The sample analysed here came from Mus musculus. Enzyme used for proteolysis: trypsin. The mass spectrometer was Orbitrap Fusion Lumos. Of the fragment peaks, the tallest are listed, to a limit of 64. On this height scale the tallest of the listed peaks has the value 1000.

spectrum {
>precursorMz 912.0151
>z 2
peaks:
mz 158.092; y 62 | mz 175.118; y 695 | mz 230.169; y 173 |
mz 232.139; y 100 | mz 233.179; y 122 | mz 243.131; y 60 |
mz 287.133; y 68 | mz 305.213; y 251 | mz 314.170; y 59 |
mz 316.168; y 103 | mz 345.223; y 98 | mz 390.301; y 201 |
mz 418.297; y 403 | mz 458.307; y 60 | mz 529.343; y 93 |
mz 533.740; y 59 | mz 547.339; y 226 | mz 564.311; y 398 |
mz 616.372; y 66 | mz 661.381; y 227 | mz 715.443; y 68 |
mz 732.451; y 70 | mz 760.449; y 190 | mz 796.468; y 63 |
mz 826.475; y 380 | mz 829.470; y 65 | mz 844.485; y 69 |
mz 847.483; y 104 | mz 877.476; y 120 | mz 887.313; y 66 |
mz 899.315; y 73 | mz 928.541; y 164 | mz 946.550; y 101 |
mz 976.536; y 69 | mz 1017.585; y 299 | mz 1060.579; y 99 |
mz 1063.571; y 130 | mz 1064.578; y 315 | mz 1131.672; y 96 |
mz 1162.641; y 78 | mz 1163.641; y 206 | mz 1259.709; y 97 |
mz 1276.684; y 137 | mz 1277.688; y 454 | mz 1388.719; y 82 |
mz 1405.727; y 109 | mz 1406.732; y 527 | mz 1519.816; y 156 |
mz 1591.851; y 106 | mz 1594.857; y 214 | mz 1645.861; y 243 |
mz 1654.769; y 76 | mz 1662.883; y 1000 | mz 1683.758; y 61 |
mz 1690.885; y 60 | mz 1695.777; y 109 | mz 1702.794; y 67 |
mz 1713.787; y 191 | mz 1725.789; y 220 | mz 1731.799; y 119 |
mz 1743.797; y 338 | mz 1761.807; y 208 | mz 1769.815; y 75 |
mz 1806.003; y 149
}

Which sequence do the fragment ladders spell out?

For the precursor at m/z 912.0151 in charge state 2+, the neutral mass is 1822.016 Da.

The y ladder begins at 19.018 (water plus a proton) and is read from the C-terminus:
y1 175.118: +156.100 = R
y? 564.311: +389.193 = a gap (residues unknown)
y? 877.476: +313.165 = a gap (residues unknown)
y? 976.536: +99.060 = V
y? 1063.571: +87.035 = S
y? 1162.641: +99.070 = V
y? 1276.684: +114.043 = N
y? 1405.727: +129.043 = E
The gap from the last y ion to the whole peptide (MH+) is 417.30, which corresponds to L/I with the terminal +304.21

b series (read from the N-terminus; start 1.007, a proton):
b1 418.297: +417.290 = L/I with the terminal +304.21
b2 547.339: +129.042 = E
b3 661.381: +114.042 = N
b4 760.449: +99.068 = V
b5 847.483: +87.034 = S
b6 946.550: +99.067 = V
b7 1017.585: +71.035 = A
b9 1259.709: +242.124 = perhaps E + L/I (order unknown)

Reading, N- to C-terminus: [TMTpro]-LENVSVA(242.124 Da)(389.193 Da)R (unresolved stretches are given as masses). L is written for L/I.

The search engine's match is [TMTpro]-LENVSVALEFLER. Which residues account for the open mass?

The gap of 242.124 is LE, calculated 242.127.
The gap of 389.193 is FLE, calculated 389.195.
Its calculated mass is 1822.016 Da, and the precursor gives 1822.016.

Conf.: 99%
Ion assignments: 158.092 (y1-NH3), 175.118 (y1), 287.133 (y2-NH3), 305.213 (whole tag), 314.170 (internal ALE), 390.301 (a1), 418.297 (b1), 547.339 (b2), 564.311 (y4), 661.381 (b3), 732.451 (a4), 760.449 (b4), 829.470 (b5-H2O), 847.483 (b5), 877.476 (y7), 928.541 (b6-H2O), 946.550 (b6), 976.536 (y8), 1017.585 (b7), 1063.571 (y9), 1162.641 (y10), 1259.709 (b9), 1276.684 (y11), 1405.727 (y12)